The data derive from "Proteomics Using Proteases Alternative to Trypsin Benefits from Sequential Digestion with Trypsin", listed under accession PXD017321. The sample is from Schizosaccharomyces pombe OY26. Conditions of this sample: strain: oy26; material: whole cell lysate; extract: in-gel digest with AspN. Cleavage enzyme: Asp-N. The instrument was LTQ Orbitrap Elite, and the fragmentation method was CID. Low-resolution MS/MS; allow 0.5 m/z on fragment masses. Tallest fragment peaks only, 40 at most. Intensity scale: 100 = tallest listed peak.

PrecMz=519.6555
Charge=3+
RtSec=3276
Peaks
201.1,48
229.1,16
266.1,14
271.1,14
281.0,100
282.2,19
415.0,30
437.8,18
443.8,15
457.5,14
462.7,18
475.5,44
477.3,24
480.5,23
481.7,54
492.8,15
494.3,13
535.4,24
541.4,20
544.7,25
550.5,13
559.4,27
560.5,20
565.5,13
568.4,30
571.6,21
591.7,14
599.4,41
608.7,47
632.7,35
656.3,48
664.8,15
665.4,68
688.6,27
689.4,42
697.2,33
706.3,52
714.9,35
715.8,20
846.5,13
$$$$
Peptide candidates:
1. DLIKKISSIHKFK (0.99)
Elemental formula: C73H125N19O18; Error: -0.2 ppm; Measured neutral mass: 1555.945 Da; Order not fixed by the main ion series: S7-I9
Peak assignments: a(2) at 201.1, b(2) at 229.1, b(8)++ or y(11)+++ at 443.8, y(8)++ at 480.5, y(12)+++ at 481.7, y(4)-H2O at 541.4, y(9)++ at 544.7, y(4) at 559.4, b(10)++ at 568.4, y(10)++ at 608.7, b(11)++ at 632.7, y(11)++ at 665.4, b(12)-H2O++ at 697.2, b(12)++ at 706.3, y(7) at 846.5